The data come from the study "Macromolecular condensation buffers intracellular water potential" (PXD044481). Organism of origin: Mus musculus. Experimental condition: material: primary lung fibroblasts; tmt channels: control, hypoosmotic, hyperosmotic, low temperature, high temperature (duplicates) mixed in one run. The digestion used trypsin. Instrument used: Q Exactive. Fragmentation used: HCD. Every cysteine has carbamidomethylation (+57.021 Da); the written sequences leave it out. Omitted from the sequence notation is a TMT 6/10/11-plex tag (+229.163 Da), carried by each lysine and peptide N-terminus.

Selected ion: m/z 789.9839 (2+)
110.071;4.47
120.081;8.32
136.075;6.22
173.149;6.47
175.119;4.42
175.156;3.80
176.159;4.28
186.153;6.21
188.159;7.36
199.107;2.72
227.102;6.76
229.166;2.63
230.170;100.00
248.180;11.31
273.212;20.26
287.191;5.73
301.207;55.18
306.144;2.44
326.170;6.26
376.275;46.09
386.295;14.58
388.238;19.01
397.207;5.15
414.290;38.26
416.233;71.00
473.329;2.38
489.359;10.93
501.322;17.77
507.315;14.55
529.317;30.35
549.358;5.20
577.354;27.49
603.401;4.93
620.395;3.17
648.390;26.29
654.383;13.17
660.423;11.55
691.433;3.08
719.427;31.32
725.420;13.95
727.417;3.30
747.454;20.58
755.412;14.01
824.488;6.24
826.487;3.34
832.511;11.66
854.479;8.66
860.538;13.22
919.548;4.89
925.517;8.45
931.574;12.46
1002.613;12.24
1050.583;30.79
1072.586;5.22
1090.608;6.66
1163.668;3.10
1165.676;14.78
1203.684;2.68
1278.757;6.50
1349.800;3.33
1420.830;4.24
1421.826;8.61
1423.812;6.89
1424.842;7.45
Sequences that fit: {"AIYAALSGNLK": "high"}
PTMs: only the fixed ones; Error: -0.9 ppm; Backbone bonds with an ion: 10 of 10; Source protein: Nuclear pore complex protein Nup107 (Nup107, Q8BH74); Residues: 427-437; Measured neutral mass: 1577.953 Da
Assigned peaks: 376.275 = y1+; 489.359 = y2+; 603.401 = y3+; 660.423 = y4+; 747.454 = y5+; 860.538 = y6+; 931.574 = y7+; 1002.613 = y8+; 1165.676 = y9+; 1278.757 = y10+; 301.207 = b1+; 414.290 = b2+; 577.354 = b3+; 648.390 = b4+; 719.427 = b5+; 832.511 = b6+; 919.548 = b7+; 1090.608 = b9+; 1203.684 = b10+; 273.212 = a1+; 386.295 = a2+; 549.358 = a3+; 620.395 = a4+; 691.433 = a5+; 306.144 = internal-YAA; 136.075 = Y immonium; 230.170 = whole tag
Probable co-eluting peptide: GEIPEVAFMK (2+), giving 416.233 = b2+; 507.315 = y2+; 529.317 = b3+; 654.383 = y3+; 725.420 = y4+; 755.412 = b5+; 824.488 = y5+; 854.479 = b6+; 925.517 = b7+; 1050.583 = y7+; 1072.586 = b8+; 1163.668 = y8+